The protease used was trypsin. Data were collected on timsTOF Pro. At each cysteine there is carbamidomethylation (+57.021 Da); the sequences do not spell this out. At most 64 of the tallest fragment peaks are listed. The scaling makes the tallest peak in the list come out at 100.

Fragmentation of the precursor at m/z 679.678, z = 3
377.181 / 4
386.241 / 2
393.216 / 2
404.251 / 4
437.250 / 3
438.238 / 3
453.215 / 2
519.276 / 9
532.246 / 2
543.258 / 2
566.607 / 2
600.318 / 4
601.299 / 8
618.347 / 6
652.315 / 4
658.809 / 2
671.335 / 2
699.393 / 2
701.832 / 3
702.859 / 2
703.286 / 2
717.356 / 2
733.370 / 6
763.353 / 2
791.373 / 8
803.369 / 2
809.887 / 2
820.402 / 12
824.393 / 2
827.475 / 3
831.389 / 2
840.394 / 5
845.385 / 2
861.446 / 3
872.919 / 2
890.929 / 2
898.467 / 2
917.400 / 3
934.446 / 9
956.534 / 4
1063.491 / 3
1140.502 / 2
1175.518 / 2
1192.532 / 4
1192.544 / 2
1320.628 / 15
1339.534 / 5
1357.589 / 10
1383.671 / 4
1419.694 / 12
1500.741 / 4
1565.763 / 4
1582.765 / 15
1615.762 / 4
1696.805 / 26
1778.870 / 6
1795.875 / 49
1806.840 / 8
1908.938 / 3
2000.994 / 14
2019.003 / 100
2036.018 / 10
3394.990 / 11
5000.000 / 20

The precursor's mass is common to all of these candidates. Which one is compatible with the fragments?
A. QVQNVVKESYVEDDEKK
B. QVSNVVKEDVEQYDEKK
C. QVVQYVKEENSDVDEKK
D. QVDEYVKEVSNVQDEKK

Answer: C
Tally of matched b and y ions: 4 for A, 3 for B, 13 for C and 3 for D.

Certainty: 0.99
Peak annotations: {"404.251": "y3", "519.276": "y4", "618.347": "y5", "733.370": "y6", "820.402": "y7", "934.446": "y8", "1063.491": "y9", "532.246": "y9^2+", "1192.532": "y10", "1320.628": "y11", "1582.765": "y13", "1908.938": "y16", "1419.694": "b12", "386.241": "y3-18", "803.369": "y7-17", "1175.518": "y10-17", "652.315": "y11-17^2+", "437.250": "b4-18", "438.238": "b4-17", "600.318": "b5-18", "601.299": "b5-17", "699.393": "b6-18", "827.475": "b7-18", "956.534": "b8-18", "701.832": "b12-17^2+", "1500.741": "b13-18", "1615.762": "b14-18"}